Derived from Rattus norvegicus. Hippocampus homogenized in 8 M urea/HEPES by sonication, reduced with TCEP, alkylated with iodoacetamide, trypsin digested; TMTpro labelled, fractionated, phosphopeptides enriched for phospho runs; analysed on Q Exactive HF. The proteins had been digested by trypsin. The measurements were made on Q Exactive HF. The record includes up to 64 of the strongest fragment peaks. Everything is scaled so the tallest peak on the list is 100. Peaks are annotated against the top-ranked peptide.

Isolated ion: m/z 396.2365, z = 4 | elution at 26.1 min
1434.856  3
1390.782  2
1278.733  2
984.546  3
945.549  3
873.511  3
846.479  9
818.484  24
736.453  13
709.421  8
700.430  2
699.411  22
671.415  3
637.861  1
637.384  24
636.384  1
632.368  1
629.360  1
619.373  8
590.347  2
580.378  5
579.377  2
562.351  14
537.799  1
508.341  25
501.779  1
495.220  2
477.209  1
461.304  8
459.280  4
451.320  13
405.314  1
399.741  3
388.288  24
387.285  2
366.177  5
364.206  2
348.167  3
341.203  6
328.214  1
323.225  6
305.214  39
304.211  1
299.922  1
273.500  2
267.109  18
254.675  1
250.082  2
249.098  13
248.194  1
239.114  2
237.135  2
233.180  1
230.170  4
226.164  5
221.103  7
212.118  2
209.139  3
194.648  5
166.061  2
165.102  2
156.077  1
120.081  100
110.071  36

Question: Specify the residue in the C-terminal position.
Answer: Lysine, symbol K.

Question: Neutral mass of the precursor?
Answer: The neutral mass is 1580.917 Da, from (m/z − 1.00728) × 4.

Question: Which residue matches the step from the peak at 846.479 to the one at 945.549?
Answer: Here the gap is 99.070, a match for valine (V) with its residue mass of 99.068.

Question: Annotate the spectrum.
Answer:
mz,ion
110.071,immonium H
120.081,immonium F
209.139,internal HV-CO
226.164,y1^2
237.135,internal HV
239.114,internal EH-CO
249.098,internal EH-H2O
254.675,y2^2
267.109,internal EH
305.214,cleaved tag
348.167,internal EHV-H2O
366.177,internal EHV
451.320,y1
495.220,internal EHVE
501.779,y6^2
508.341,y2
537.799,b6^2
562.351,internal K[+304.2071]E
580.378,b2
619.373,y3-H2O
637.384,y3
699.411,internal K[+304.2071]EH
709.421,b3
736.453,y4
818.484,a4
846.479,b4
873.511,y5
945.549,b5
984.546,y6-H2O
1434.856,y7

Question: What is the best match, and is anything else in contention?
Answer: FK[+304.2071]EHVEGK[+304.2071] (99%)

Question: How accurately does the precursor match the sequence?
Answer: Calculation gives m/z 396.2366, hence an error of -0.2 ppm.

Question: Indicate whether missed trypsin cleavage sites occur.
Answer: Yes; the enzyme missed 1, after K2.

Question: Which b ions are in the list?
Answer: b2, b3, b4, b5 and b6.

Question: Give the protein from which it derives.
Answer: Aminopeptidase (Npepps, F1M9V7), residues 730 to 737.